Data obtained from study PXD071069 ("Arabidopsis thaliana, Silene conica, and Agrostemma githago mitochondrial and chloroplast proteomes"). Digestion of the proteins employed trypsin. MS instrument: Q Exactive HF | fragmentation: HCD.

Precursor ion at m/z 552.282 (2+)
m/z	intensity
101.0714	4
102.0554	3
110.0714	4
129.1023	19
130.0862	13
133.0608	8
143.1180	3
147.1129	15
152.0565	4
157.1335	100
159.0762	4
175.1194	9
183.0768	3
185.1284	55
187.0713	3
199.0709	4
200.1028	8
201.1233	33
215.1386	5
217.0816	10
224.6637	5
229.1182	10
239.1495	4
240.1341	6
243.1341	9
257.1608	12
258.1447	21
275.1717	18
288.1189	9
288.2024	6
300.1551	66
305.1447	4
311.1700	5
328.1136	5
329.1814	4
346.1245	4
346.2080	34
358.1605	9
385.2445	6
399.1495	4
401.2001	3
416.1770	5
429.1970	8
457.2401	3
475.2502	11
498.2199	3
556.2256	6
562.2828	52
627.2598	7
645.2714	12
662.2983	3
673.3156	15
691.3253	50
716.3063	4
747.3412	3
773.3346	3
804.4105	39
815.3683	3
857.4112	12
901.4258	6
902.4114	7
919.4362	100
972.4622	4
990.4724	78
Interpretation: IADLESEAQK
Confidence: 99%
Modifications: none
Calculated mass: 1102.5506 Da
Explained intensity: 87%
Bonds covered: 9 of 9
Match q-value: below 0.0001
Stretches of unproven order: none
Annotated peaks:
157.13,a2
919.44,y8
990.47,y9
300.16,b3
185.13,b2
562.28,y5
691.33,y6
804.41,y7
346.21,y3
201.12,DL-28 internal
258.14,y2-17
129.10,y1-18
275.17,y2
147.11,y1
673.32,y6-18
130.09,y1-17
257.16,y2-18
475.25,y4
229.12,DL internal
217.08,ES internal
288.12,SEA internal
243.13,LE internal
358.16,DLE internal
429.20,ADLE internal
200.10,AQ internal
902.41,y8-17
901.43,y8-18
416.18,SEAQ internal
328.11,ESE-18 internal
215.14,LE-28 internal
972.46,y9-18
101.07,imm Q
329.18,y3-17
199.07,ES-18 internal
346.12,ESE internal
159.08,AD-28 internal
102.06,imm E
187.07,AD internal
457.24,y4-18